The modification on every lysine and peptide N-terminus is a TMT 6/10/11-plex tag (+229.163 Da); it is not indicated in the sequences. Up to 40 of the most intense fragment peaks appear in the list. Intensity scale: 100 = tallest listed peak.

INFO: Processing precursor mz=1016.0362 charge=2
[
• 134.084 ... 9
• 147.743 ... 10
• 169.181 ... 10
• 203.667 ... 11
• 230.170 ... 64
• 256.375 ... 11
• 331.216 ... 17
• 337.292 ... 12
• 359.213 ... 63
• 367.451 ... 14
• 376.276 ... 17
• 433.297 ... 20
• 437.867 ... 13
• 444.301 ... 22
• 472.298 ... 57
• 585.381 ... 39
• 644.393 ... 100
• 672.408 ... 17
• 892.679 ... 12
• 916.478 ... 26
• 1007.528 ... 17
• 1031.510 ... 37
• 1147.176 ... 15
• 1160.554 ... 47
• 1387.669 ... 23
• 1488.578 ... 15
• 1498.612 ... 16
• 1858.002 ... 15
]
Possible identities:
  EILSEDDEVQPNGK, 0.99
Modified residues: only the fixed ones; Calculated mass: 2030.0574 Da; Error: +0.2 ppm; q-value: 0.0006; Protein's organism: Canis lupus; Observed mass: 2030.058 Da
Peaks accounted for: 230.170 is cleaved tag, 331.216 is a1, 359.213 is b1, 376.276 is y1, 433.297 is y2, 444.301 is a2, 472.298 is b2, 585.381 is b3, 644.393 is y4, 672.408 is b4, 916.478 is b6, 1007.528 is p-NH3²⁺, 1031.510 is b7, 1160.554 is b8, 1387.669 is b10

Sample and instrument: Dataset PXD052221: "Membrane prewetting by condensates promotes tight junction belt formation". The sample material stems from Canis lupus familiaris. The sample: strain: MDCK-II. Enzyme used for proteolysis: trypsin. Tandem mass spectra were obtained on Orbitrap Fusion Lumos.